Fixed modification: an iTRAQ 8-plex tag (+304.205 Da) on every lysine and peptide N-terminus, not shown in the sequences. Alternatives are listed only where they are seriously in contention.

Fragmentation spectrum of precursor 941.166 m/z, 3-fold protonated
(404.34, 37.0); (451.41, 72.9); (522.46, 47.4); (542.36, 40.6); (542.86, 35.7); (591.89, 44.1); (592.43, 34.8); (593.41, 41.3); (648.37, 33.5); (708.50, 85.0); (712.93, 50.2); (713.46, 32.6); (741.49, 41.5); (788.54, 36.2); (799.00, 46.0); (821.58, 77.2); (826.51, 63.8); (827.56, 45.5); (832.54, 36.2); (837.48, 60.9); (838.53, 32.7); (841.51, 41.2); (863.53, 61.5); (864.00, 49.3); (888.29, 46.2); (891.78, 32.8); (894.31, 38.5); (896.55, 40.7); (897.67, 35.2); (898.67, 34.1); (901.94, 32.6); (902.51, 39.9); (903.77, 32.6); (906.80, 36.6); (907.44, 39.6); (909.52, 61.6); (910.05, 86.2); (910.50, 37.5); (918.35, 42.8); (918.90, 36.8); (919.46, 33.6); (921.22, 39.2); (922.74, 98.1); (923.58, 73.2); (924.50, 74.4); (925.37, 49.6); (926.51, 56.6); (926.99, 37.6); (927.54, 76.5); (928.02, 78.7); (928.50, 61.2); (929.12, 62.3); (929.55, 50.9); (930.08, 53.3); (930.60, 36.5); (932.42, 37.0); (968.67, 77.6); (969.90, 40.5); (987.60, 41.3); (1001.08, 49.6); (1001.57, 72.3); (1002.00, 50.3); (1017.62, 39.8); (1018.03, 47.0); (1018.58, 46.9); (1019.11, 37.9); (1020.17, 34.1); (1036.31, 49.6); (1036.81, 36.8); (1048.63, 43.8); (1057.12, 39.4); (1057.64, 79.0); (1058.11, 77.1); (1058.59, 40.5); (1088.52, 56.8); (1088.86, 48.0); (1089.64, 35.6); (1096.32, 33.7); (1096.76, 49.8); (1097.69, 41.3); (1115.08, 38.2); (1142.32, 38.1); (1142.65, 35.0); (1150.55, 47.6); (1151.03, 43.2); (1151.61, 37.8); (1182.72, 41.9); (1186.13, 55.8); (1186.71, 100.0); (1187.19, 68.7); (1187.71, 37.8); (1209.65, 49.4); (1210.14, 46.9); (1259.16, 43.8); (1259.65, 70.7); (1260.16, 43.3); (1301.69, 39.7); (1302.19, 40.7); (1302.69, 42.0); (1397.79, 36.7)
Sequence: LGEHNIN(+0.98)VLEGNEQFVNSAK (90%); LGEHN(+0.98)INVLEGNEQFVNSAK (5%)
Too few site-determining ions to place the modification firmly.
Chemical formula: C109[13C]14H197N33[15N]2O40; Calculated mass: 2820.4867 Da; Bond coverage: 6 of 19; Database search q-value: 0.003; Observed mass: 2820.476 Da; Order not shown by the fragments: L1-I6, N7-V8, L9-E10, G11-Q14, F15-S18
Fragment assignments for the first candidate: 451.41 (y1 +K), 522.46 (y2 +A), 1397.79 (y10), 968.67 (b6), 1182.72 (b8 +N(+0.98)V), 712.93 (b10++ +LE), 926.99 (b14++), 1150.55 (b18++), 1186.13 (b19++ +A), 741.49 (b4 or b11++)

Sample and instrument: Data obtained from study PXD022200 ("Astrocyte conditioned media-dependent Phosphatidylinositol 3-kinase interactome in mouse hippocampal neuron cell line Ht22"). Origin (species): Mus musculus. Experimental condition: strain: Ht22; material: cells; extract: PI3K p85 immunoprecipitate; mixed channels: astrocyte conditioned media x3, cell-free media x3, blocking-peptide negative control. Proteins were digested with trypsin. The spectra come from Orbitrap Fusion, and fragmentation was by CID. Fragment masses are of low resolution, good to about 0.5 m/z.